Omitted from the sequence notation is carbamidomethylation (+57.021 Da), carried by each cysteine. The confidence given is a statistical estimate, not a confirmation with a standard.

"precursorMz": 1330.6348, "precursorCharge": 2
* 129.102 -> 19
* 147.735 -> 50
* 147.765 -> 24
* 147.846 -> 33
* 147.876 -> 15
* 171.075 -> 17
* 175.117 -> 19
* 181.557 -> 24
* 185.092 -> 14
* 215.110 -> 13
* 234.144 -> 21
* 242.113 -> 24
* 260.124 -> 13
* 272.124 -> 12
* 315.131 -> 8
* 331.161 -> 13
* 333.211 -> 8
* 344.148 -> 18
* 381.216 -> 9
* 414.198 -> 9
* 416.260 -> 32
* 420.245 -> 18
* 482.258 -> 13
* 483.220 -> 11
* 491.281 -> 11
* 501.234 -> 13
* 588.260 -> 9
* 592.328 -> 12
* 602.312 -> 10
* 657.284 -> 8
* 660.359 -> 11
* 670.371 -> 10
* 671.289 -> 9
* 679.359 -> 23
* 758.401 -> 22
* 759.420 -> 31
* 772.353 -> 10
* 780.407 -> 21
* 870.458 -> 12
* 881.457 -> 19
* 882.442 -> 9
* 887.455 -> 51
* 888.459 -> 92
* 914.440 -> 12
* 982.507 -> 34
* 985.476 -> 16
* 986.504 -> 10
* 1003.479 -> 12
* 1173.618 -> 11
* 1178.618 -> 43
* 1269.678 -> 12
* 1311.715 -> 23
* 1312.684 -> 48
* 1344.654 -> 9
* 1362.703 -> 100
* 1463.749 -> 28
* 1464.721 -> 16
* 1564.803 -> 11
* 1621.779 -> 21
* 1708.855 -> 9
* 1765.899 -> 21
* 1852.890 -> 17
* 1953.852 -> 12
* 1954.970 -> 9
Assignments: 234.14 = y2 +SK; 333.21 = y3 +V; 420.25 = y4 +S; 491.28 = y5 +A; 592.33 = y6 +T; 679.36 = y7 +S; 780.41 = y8 +T; 881.46 = y9 +T; 982.51 = y10 +T; 1178.62 = y12 +PV; 1362.70 = y14 +PS; 1463.75 = y15 +T; 1564.80 = y16 +T; 1708.86 = y18 +SG; 1765.90 = y19 +G; 1852.89 = y20 +S; 260.12 = b3 +TSA; 331.16 = b4 +A; 129.10 = y1-18; 171.08 = b2-18; 242.11 = b3-18; 414.20 = b5-18; 501.23 = b6-18; 588.26 = b7-18; 482.26 = internal PSPVT
Likeliest peptide: TSAATSSTTSGSGTTPSPVTTTSTASVSK
How sure: 99%
Calculated monoisotopic mass: 2659.2672 Da
Precursor mass error: -4.6 ppm
Matched intensity: 41%
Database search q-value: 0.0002
Protein's organism: Homo sapiens
Neutral mass: 2659.255 Da
Stretches of unproven order: T1-A3, T5-T9, S12-G13, P16-S17, P18-V19, S28-K29

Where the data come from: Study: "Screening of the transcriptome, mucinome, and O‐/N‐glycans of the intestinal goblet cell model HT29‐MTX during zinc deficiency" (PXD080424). This one is from Homo sapiens. The digest was prepared with trypsin. Fragmentation was carried out by HCD, with Orbitrap Eclipse as the instrument.